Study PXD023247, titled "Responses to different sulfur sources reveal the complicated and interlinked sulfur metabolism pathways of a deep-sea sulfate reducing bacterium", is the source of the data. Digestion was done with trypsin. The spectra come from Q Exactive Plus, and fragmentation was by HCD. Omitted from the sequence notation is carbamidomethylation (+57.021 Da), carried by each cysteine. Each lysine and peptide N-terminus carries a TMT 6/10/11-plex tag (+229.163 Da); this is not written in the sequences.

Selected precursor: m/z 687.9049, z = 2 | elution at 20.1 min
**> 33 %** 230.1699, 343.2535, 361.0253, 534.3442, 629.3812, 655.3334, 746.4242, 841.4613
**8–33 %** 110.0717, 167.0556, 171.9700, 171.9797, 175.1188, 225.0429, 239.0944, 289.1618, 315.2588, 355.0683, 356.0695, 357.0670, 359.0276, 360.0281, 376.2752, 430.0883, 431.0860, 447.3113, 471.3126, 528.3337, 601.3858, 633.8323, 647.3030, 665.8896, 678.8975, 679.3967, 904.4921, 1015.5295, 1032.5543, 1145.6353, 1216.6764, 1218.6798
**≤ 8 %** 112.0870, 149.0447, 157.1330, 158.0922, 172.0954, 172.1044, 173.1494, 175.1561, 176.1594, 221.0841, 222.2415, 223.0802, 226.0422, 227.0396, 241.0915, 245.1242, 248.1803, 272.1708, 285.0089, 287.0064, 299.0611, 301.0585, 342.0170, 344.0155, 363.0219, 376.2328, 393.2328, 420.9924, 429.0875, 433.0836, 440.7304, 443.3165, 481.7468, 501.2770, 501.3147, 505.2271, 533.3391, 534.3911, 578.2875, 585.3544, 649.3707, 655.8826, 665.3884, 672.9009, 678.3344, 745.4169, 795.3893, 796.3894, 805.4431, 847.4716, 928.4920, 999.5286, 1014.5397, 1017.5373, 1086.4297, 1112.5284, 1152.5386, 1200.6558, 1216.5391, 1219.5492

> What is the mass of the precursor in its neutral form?
Neutral mass = 2 × (m/z − 1.00728) = 1373.795 Da.

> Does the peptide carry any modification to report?
Negative.

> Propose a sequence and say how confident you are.
LQGTPDSAK
Reliability: near certain, 99%

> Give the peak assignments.
376.2752 y1; 447.3113 y2; 534.3442 y3; 649.3707 y4; 746.4242 y5; 847.4716 y6; 904.4921 y7; 1032.5543 y8; 343.2535 b1; 471.3126 b2; 528.3337 b3; 629.3812 b4; 841.4613 b6; 928.4920 b7; 999.5286 b8; 1014.5397 y8-H2O; 1015.5295 y8-NH3; 315.2588 a1; 443.3165 a2; 601.3858 a4; 678.8975 precursor-H2O²⁺; 230.1699 intact tag; 679.3967 precursor-H2O²⁺+i

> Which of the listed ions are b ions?
b1, b2, b3, b4, b6, b7 and b8.

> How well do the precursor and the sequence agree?
Error +2.3 ppm vs. calculated m/z 687.9033.